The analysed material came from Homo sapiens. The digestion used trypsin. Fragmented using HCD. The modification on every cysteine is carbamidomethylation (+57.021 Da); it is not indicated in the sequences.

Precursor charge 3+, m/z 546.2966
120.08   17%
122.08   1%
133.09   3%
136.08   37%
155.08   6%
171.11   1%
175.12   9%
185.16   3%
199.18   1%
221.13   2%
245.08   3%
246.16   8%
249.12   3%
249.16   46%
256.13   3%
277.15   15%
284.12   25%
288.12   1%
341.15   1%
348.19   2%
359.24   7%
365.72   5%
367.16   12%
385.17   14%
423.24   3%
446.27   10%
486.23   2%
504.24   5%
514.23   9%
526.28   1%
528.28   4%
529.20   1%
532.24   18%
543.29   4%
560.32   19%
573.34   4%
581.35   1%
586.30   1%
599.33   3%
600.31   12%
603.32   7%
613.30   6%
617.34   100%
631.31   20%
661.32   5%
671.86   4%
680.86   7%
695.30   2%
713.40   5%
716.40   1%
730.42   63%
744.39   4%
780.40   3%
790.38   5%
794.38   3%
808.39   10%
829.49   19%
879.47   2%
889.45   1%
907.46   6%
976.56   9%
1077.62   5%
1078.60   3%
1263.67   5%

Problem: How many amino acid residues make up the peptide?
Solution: A total of 15 residues.

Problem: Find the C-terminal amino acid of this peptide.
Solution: The residue is arginine (R).

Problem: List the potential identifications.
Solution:
* YLPGETFVLGNSLAR: 99%

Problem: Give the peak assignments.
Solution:
| m/z | ion |
|---|---|
| 617.34 | y6 |
| 730.42 | y7 |
| 249.16 | a2 |
| 136.08 | immonium Y |
| 284.12 | PGE internal |
| 631.31 | PGETFV internal |
| 829.49 | y8 |
| 560.32 | y5 |
| 532.24 | PGETF internal |
| 120.08 | immonium F |
| 277.15 | b2 |
| 385.17 | PGET internal |
| 600.31 | y6-NH3 |
| 446.27 | y4 |
| 808.39 | b7 |
| 175.12 | y1 |
| 976.56 | y9 |
| 246.16 | y2 |
| 680.86 | y13++ |
| 359.24 | y3 |
| 155.08 | PG internal |
| 907.46 | b8 |
| 790.38 | b7-H2O |
| 1077.62 | y10 |
| 661.32 | b6 |
| 1263.67 | y12 |
| 365.72 | y7++ |
| 713.40 | y7-NH3 |
| 543.29 | y5-NH3 |
| 671.86 | y13-H2O++ |
| 780.40 | a7 |
| 599.33 | y6-H2O |
| 249.12 | TF internal |
| 879.47 | a8 |
| 348.19 | TFV internal |
| 221.13 | TF-CO internal |
| 171.11 | LG internal |
| 889.45 | b8-H2O |
| 288.12 | GET internal |

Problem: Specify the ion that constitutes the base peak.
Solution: The ion observed at m/z 617.34 is y6. It represents the last 6 residues (GNSLAR), charge 1+.

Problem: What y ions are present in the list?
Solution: y1, y2, y3, y4, y5, y6, y7, y8, y9, y10, y12 and y13.

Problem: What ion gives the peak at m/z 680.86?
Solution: The ion y13++ gives the peak at m/z 680.86; it corresponds to the last 13 residues (PGETFVLGNSLAR), charge 2+.

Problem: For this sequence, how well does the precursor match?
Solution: Since the calculated m/z is 546.2946, the error works out to +3.6 ppm.